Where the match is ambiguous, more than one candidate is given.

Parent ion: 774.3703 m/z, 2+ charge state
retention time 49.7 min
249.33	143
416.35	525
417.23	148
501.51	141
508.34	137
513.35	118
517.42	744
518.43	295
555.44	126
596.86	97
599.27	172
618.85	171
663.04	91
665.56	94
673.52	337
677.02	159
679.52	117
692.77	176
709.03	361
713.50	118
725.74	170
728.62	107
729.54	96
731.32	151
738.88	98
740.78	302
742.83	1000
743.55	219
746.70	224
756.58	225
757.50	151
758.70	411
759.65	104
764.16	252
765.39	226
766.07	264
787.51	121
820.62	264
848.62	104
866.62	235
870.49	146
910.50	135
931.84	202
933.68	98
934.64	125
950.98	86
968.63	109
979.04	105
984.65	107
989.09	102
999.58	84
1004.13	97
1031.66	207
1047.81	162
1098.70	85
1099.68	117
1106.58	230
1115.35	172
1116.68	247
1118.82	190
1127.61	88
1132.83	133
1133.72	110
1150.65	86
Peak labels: y4 at 416.35, y4 13C at 417.23, b5 at 501.51, y5 at 517.42, y5 13C at 518.43, y7 at 673.52, y14++ at 709.03, b7 at 728.62, y8 at 820.62, y9 at 933.68, b10 at 1031.66, y10 at 1047.81, y11 at 1118.82
Possible sequences:
1) MPSNANIM(ox)GVTPGSR (high, 99%)
Modifications: oxidation on M8; Share of listed intensity explained: 29%; Cleavages seen: 8 of 14; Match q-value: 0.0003; Stretches of unproven order: P2-N4, G9-V10, P12-R15

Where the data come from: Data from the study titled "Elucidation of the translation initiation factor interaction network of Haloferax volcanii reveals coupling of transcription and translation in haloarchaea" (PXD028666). The analysed material came from Haloferax volcanii. The sample: material: cytoplasmic extract, nickel affinity eluate; extract: His6-tag co-affinity isolation, tryptic digest. The peptides result from digestion with trypsin. For these measurements the instrument was LTQ Orbitrap Velos and fragmentation was done by CID. Fragment masses are of low resolution, good to about 0.5 m/z.